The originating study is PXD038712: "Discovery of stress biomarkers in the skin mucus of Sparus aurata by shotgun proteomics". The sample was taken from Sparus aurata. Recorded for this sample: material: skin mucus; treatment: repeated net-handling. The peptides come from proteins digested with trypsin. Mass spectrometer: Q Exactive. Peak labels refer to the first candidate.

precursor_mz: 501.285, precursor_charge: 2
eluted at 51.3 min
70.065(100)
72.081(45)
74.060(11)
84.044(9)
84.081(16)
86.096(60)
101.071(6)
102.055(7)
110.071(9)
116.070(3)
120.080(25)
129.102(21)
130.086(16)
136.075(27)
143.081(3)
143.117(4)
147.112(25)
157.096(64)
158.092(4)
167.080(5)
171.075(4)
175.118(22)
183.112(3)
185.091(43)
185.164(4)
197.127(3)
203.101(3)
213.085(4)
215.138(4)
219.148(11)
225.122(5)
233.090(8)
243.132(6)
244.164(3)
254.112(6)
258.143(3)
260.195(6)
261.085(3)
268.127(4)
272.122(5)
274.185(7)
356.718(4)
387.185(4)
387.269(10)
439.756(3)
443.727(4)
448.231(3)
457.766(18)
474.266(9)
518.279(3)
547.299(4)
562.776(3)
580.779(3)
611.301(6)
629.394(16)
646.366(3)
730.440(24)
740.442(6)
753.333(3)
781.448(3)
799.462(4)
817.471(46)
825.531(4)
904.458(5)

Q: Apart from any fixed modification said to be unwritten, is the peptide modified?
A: No, nothing to report.

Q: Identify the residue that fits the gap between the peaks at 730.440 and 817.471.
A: Subtraction gives 87.031, which matches the residue mass of serine (S) (87.032).

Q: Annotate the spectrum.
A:
- y1 +R, 175.118
- y2 +V, 274.185
- y3 +L, 387.269
- y5 +EL, 629.394
- y6 +T, 730.440
- y7 +S, 817.471
- y8²⁺ +P, 457.766
- b2 +SP, 185.091
- b3 +S, 272.122
- y1-NH3, 158.092
- y6-H2O²⁺, 356.718
- y7-H2O, 799.462
- b2-H2O, 167.080
- b3-H2O, 254.112
- a2, 157.096
- int EL-CO, 215.138
- int EL-H2O, 225.122
- int EL, 243.132
- immonium P, 70.065
- immonium V, 72.081
- immonium T, 74.060
- immonium E-H2O, 84.044
- immonium L/I, 86.096
- immonium E, 102.055

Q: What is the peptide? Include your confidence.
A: SPSTELLVR
Probability: 99%
Other candidates: n/a

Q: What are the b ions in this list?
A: b2 and b3.

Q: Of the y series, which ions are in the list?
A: y1, y2, y3, y5, y6, y7 and y8.

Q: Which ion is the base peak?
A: The ion immonium P gives the peak at m/z 70.065; it corresponds to the immonium ion of proline.